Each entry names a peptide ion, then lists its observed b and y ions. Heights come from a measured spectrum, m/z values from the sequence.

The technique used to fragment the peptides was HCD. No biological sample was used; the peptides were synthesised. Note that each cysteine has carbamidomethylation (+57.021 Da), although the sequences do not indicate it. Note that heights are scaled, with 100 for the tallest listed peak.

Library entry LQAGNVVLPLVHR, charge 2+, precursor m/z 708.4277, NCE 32
[175.119,15] y1
[242.150,57] b2
[312.178,13] y2
[313.187,15] b3
[370.208,3] b4
[411.246,8] y3
[484.251,4] b5
[583.320,10] b6
[587.856,3] y11^2
[621.383,84] y5
[651.886,1] y12^2
[682.388,4] b7
[734.467,59] y6
[795.472,2] b8
[833.536,100] y7
[932.604,28] y8
[1046.647,18] y9
[1103.668,38] y10
[1104.678,8] b11
[1174.705,86] y11
[1302.764,1] y12

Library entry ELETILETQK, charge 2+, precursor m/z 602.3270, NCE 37
[147.113,19] y1
[243.134,57] b2
[275.171,22] y2
[372.177,7] b3
[376.219,85] y3
[473.224,4] b4
[505.262,53] y4
[586.308,3] b5
[618.346,100] y5
[731.430,34] y6
[832.477,41] y7
[961.520,26] y8

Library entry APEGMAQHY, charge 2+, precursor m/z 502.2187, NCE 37
[169.097,29] b2
[182.081,13] y1
[298.140,5] b3
[319.140,100] y2
[353.652,2] y6^2
[355.161,4] b4
[447.199,8] y3
[466.700,23] y8^2
[486.202,7] b5
[518.236,16] y4
[649.276,7] y5
[685.297,2] b7
[706.298,51] y6
[835.340,42] y7
[932.393,4] y8

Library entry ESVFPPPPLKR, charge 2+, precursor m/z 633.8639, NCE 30
[175.119,4] y1
[217.082,5] b2
[305.705,5] y5^2
[316.150,22] b3
[354.232,13] y6^2
[402.758,68] y7^2
[463.219,3] b4
[476.292,9] y8^2
[513.351,2] y4
[560.271,1] b5
[610.404,10] y5
[707.456,30] y6
[804.509,100] y7
[951.577,11] y8

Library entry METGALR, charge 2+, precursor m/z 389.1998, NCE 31
[175.119,21] y1
[261.090,17] b2
[288.203,4] y2
[359.240,5] y3
[362.138,2] b3
[416.262,29] y4
[517.309,100] y5
[646.352,46] y6

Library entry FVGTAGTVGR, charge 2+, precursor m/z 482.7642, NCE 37
[175.119,8] y1
[232.140,3] y2
[247.144,11] b2
[304.166,3] b3
[331.209,3] y3
[432.257,3] y4
[489.278,19] y5
[560.315,18] y6
[661.363,7] y7
[718.384,100] y8
[817.453,8] y9

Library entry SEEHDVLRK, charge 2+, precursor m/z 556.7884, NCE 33
[147.113,17] y1
[217.082,51] b2
[303.214,11] y2
[346.124,8] b3
[384.230,85] y6^2
[416.298,21] y3
[448.751,43] y7^2
[483.183,16] b4
[483.736,23] b8^2
[513.272,13] y8^2
[515.366,48] y4
[598.210,25] b5
[630.393,100] y5
[697.279,12] b6
[767.452,65] y6
[810.363,5] b7
[896.495,40] y7

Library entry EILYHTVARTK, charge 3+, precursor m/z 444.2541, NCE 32
[147.113,14] y1
[243.134,7] b2
[248.160,5] y2
[338.211,5] y6^2
[404.262,4] y3
[406.741,100] y7^2
[475.299,30] y4
[488.272,51] y8^2
[542.301,1] b9^2
[544.814,49] y9^2
[574.367,33] y5
[592.825,1] b10^2
[601.356,2] y10^2
[675.415,92] y6
[812.474,18] y7
[975.537,2] y8